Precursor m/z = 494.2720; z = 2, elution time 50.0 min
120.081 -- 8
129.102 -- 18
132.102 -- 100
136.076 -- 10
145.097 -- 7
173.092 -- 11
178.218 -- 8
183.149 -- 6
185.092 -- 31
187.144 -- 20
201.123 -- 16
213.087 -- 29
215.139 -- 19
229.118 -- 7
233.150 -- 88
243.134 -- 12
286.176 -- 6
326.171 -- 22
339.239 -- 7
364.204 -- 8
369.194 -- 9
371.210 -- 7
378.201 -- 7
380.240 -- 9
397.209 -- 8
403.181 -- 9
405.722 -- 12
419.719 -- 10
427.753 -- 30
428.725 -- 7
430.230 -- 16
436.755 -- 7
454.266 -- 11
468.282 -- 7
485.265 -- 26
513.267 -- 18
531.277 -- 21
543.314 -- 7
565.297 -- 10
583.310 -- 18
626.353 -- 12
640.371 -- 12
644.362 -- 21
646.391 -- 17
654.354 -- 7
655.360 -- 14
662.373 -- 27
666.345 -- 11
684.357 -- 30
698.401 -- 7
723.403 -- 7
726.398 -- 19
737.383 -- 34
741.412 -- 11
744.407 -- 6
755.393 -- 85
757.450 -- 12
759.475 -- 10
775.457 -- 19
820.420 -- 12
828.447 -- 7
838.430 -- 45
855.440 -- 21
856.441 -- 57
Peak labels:
y1 +I	132.102
y2 +T	233.150
y6	662.373
y7 +L	775.457
y8²⁺ +P	436.755
b2 +DP	213.087
b3 +L	326.171
b4 +K	454.266
b5 +E	583.310
b6 +T	684.357
b7 +A	755.393
b7²⁺	378.201
b8 +T	856.441
b8²⁺	428.725
y2-H2O	215.139
y3-H2O	286.176
y6-H2O	644.362
y7-H2O	757.450
y8-H2O²⁺	427.753
b5-H2O	565.297
b6-H2O	666.345
b7-H2O	737.383
b7-H2O²⁺	369.194
b8-H2O	838.430
b8-H2O²⁺	419.719
a2	185.092
a8	828.447
p-H2O²⁺	485.265
int TA-CO	145.097
int TA	173.092
int PLK	339.239
int ETAT	403.181
int KETA	430.230
int PLKE	468.282
int PLKETA	640.371
Top candidate: DPLKETATI
Assignment confidence: 99%
Other candidates: none
Modifications: none
Elemental formula: C43H74N10O16
Monoisotopic mass: 986.5284 Da
Matched intensity: 71%
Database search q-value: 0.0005
Taxon: Homo sapiens
Neutral mass: 986.529 Da
Residues the ladder does not order: none

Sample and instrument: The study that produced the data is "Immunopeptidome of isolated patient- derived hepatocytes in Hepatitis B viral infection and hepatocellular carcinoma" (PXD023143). The sample comes from Homo sapiens. Experimental condition: extract: HLA-I bound peptides (immunoprecipitation). Proteolytic digestion was not part of the sample preparation. Run on Orbitrap Fusion Lumos, fragmented with HCD.